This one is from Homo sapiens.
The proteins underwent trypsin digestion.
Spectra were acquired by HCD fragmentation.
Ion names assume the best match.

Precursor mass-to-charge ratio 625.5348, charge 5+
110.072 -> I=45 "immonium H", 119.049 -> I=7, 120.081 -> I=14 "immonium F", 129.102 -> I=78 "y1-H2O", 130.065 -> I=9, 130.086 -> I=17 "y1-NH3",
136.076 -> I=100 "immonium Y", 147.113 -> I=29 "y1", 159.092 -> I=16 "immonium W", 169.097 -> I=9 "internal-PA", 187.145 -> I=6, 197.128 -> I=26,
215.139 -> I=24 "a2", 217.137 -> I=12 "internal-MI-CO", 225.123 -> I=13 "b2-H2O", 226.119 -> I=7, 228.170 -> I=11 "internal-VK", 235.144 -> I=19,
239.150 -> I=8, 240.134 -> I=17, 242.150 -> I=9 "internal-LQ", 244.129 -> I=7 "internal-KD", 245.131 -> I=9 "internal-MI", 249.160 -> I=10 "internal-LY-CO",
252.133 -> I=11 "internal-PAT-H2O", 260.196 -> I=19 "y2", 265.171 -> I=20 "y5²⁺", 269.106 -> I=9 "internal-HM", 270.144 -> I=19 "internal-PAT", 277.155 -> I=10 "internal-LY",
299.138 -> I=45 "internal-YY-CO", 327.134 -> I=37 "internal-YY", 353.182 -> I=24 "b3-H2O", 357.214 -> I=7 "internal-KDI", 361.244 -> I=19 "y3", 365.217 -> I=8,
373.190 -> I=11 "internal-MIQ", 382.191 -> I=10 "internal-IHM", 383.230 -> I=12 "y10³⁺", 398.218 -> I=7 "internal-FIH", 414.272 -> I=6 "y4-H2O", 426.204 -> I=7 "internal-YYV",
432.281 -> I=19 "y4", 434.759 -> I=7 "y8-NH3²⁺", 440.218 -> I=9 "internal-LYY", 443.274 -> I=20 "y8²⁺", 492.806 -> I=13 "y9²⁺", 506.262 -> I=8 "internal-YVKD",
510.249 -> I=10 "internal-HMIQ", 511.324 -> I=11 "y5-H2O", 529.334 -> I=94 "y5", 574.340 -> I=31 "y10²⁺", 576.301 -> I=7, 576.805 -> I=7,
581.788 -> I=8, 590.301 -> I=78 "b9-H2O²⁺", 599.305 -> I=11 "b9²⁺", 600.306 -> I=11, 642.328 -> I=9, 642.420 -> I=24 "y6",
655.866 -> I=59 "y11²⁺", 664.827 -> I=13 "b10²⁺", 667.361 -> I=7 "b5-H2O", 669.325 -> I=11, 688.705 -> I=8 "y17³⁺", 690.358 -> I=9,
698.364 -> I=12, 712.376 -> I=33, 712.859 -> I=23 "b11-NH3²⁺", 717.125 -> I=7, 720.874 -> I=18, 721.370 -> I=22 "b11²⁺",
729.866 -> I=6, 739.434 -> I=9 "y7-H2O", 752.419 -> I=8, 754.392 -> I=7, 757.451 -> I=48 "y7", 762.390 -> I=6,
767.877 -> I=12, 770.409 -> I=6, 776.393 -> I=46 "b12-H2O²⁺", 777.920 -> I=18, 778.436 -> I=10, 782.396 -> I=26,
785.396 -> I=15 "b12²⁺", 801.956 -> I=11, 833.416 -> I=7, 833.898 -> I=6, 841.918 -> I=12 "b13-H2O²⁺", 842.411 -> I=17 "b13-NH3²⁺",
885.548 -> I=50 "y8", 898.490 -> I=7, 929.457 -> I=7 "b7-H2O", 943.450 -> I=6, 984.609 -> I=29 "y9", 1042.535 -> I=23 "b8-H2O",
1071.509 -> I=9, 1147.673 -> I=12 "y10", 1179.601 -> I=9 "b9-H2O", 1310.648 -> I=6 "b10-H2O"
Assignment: ELQKWDFIHMIQMLYYVKDIPATLK (prob. 99%)
Chemical formula: C148H227N33O37S2 | Intensity explained: 79% | Cleavages seen: 16 of 24 | Taxon: Homo sapiens | Residues whose order the peaks leave open: E1-I8, M13-L14